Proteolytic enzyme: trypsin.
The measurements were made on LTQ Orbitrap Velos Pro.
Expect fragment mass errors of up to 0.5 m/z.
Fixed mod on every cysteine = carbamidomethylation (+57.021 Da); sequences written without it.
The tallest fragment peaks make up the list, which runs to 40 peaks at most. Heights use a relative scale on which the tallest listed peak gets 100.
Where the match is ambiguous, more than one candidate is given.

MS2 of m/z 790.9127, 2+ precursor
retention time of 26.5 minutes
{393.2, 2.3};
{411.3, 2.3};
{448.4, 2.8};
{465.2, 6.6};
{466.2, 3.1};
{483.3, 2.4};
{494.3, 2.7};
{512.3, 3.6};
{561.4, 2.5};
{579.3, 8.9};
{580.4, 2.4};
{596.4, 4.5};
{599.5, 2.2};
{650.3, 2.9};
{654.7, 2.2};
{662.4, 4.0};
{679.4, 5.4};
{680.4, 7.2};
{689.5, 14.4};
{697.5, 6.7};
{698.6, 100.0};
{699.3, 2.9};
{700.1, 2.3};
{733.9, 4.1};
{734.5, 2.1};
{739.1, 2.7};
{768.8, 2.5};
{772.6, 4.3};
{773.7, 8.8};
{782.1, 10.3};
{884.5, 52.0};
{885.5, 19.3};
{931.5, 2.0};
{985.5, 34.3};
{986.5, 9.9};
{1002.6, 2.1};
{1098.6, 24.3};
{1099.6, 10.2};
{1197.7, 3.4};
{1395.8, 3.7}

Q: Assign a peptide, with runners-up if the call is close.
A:
1. NAPTVLTPHAGEFAR: almost certain, 99%

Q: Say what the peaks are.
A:
y3 +FAR	393.2
y6 +AGE	650.3
y8 +PH	884.5
y9 +T	985.5
y10 +L	1098.6
y11 +V	1197.7
y11 2+	599.5
y13 +PT	1395.8
y13 2+	698.6
y14 2+ +A	733.9
b5	483.3
b6 +L	596.4
b7 +T	697.5
b9 +PH	931.5
b10 +A	1002.6
y5-H2O	561.4
y13-H2O 2+	689.5
b5-H2O	465.2
b7-H2O	679.4
b7-NH3	680.4
y5 or b6-NH3	579.3
p-H2O 2+	782.1
y8 isotope	885.5
y9 isotope	986.5
y10 isotope	1099.6